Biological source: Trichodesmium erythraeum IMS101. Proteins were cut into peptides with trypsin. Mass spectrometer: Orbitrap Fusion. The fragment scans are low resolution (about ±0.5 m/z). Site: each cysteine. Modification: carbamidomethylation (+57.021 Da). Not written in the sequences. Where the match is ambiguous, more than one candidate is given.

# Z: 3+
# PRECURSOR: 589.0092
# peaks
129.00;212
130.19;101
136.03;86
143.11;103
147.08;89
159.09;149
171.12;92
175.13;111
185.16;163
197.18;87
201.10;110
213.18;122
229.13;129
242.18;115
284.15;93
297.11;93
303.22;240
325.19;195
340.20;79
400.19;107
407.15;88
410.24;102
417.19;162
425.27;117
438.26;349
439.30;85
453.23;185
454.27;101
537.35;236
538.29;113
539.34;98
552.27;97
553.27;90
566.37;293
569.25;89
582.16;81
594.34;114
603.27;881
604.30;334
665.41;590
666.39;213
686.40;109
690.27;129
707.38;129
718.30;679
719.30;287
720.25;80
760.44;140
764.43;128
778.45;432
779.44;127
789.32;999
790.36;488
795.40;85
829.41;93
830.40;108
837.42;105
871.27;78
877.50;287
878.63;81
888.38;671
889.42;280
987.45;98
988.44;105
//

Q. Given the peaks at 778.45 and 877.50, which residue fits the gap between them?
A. Delta = 99.05; match: valine (V) (residue mass 99.07).

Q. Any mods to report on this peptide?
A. No, there is none to report.

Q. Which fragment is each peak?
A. 159.09 -> imm W, 171.12 -> b3^2+, 175.13 -> y1, 185.16 -> a2, 213.18 -> b2, 303.22 -> y2, 400.19 -> y3-17, 410.24 -> a4, 417.19 -> y3, 438.26 -> b4, 552.27 -> b6, 582.16 -> b12^2+, 603.27 -> y4, 604.30 -> y4 isotope, 665.41 -> b7, 666.39 -> b7 isotope, 718.30 -> y5, 719.30 -> y5 isotope, 760.44 -> b8-18, 778.45 -> b8, 779.44 -> b8 isotope, 789.32 -> y6, 790.36 -> y6 isotope, 871.27 -> y7-17, 877.50 -> b9, 878.63 -> b9 isotope, 888.38 -> y7, 889.42 -> y7 isotope, 987.45 -> y8

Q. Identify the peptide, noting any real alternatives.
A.
1. VLKPGGILVVADWNQR - 0.99

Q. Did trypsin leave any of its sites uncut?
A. Missed cleavages: none.

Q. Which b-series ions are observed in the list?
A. b2, b3, b4, b6, b7, b8, b9 and b12.

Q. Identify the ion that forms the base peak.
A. The peak at m/z 789.32 comes from y6, that is, the last 6 residues (ADWNQR), charge 1+.